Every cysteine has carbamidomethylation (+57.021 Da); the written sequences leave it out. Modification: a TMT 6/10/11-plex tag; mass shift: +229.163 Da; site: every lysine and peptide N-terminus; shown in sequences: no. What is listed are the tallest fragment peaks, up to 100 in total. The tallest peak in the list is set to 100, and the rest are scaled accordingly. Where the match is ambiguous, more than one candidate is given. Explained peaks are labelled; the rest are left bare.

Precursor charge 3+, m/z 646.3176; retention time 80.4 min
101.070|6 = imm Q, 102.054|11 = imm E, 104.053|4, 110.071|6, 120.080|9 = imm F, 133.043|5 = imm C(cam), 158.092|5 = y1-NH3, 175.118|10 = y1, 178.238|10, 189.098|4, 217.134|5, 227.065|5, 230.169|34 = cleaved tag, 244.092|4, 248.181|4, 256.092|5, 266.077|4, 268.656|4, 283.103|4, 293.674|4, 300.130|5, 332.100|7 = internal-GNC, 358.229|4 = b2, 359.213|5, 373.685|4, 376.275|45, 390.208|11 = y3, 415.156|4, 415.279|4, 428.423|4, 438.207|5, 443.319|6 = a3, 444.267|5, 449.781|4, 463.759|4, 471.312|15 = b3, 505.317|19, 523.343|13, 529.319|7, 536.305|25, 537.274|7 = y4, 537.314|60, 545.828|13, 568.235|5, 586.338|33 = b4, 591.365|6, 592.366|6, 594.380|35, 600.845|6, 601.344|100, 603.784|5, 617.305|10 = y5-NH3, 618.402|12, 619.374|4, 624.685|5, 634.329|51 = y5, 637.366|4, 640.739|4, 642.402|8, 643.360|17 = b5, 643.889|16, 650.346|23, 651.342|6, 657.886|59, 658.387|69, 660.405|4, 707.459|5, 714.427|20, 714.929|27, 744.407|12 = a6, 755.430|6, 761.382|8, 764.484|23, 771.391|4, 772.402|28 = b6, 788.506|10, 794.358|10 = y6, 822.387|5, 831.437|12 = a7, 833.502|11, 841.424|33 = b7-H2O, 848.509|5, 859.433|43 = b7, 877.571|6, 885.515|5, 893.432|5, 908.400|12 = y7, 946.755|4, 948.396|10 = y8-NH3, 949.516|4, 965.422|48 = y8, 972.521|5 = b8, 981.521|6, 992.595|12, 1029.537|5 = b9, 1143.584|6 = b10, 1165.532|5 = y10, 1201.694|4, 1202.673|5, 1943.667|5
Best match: AGIDGESIGNCPFSQR (99%)
Modifications: only the fixed ones | Chemical formula: C78[13C]4H130N23[15N]O28S | Calculated mass: 1935.9312 Da | Mass error: -0.1 ppm | Cleavages seen: 13 of 15 | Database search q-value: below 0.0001 | Protein's organism: Felis catus | Neutral mass: 1935.931 Da | Order not shown by the fragments: A1-G2, S14-Q15

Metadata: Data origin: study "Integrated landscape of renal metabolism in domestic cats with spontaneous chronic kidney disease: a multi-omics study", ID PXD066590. This sample is of Felis catus origin. Sample details: material: kidney cortex. Digestion protease: trypsin. Source instrument: Orbitrap Fusion Lumos.